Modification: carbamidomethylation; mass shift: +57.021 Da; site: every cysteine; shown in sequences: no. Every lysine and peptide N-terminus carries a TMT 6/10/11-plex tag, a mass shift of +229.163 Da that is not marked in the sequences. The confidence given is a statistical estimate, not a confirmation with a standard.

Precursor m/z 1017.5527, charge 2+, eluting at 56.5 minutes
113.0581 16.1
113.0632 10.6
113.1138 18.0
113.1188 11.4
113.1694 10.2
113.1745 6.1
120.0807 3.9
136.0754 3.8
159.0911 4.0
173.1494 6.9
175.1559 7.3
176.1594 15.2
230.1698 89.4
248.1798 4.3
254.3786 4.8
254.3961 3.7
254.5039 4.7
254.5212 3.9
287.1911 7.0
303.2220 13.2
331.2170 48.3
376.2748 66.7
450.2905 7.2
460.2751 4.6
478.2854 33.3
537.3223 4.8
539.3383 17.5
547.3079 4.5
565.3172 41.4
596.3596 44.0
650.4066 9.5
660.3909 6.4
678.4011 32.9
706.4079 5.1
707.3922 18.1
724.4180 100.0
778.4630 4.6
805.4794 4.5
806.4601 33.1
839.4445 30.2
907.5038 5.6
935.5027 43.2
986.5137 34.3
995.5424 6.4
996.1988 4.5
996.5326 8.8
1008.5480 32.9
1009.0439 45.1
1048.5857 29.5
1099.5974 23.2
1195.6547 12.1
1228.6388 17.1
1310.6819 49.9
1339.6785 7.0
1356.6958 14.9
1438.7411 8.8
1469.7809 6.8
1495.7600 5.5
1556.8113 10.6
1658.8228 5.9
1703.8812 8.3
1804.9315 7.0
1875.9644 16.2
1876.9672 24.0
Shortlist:
#1 TFSLQELFDQGYK	99%
Molecular formula: C89[13C]8H146N18[15N]2O27; Explained intensity: 83%; Bond coverage: 12 of 12; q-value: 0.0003; Species: Oceanidesulfovibrio marinus; Observed mass: 2033.091 Da
Explained peaks: {"y1": 376.2748, "y2": 539.3383, "y3": 596.3596, "y4": 724.4180, "y5": 839.4445, "y6": 986.5137, "y7": 1099.5974, "y8": 1228.6388, "y9": 1356.6958, "y10": 1469.7809, "y11": 1556.8113, "y12": 1703.8812, "b1": 331.2170, "b2": 478.2854, "b3": 565.3172, "b4": 678.4011, "b5": 806.4601, "b6": 935.5027, "b7": 1048.5857, "b8": 1195.6547, "b9": 1310.6819, "b10": 1438.7411, "b11": 1495.7600, "b12": 1658.8228, "y4-H2O": 706.4079, "y4-NH3": 707.3922, "y9-NH3": 1339.6785, "b2-H2O": 460.2751, "b3-H2O": 547.3079, "b4-H2O": 660.3909, "a1": 303.2220, "a2": 450.2905, "a3": 537.3223, "a4": 650.4066, "a5": 778.4630, "a6": 907.5038, "precursor-H2O^2": 1008.5480, "precursor-NH3^2": 1009.0439, "imm(F)": 120.0807, "imm(Y)": 136.0754, "intact tag": 230.1698}

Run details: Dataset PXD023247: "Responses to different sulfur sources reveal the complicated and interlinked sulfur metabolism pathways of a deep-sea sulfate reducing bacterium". Sampled organism(s): Oceanidesulfovibrio marinus. Conditions of this sample: run type: fraction series; strain: CS1; material: cells. Proteolytic enzyme: trypsin. The instrument was Q Exactive Plus, and the fragmentation method was HCD.